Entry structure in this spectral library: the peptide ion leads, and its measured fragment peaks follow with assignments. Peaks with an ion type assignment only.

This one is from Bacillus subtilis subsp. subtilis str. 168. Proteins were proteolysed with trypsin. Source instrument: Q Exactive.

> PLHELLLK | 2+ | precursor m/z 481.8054
	[110.072, 89] = immonium H
	[129.102, 64] = y1-H2O+
	[130.086, 55] = y1-NH3+
	[147.113, 79] = y1+
	[183.149, 100] = a2+
	[211.144, 20] = b2+
	[251.150, 15] = int. LH
	[260.196, 26] = y2+
	[267.108, 11] = int. HE
	[376.736, 11] = y6++
	[380.194, 15] = int. LHE
	[477.246, 13] = b4+
	[486.361, 10] = y4+
	[493.278, 30] = int. LHEL
	[590.331, 26] = b5+
	[615.403, 17] = y5+
	[703.414, 15] = b6+
	[752.469, 32] = y6+
Chance of being right: 99%

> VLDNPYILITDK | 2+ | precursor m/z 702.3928
	[129.102, 14] = y1-H2O+
	[130.087, 5] = y1-NH3+
	[136.076, 5] = immonium Y
	[147.113, 19] = y1+
	[185.165, 51] = a2+
	[213.159, 22] = b2+
	[328.187, 11] = b3+
	[343.161, 100] = int. LDN
	[363.186, 10] = y3+
	[374.209, 5] = int. PYI
	[442.229, 8] = b4+
	[476.269, 8] = y4+
	[589.353, 10] = y5+
	[962.557, 14] = y8+
	[1191.630, 13] = y10+
Chance of being right: 99%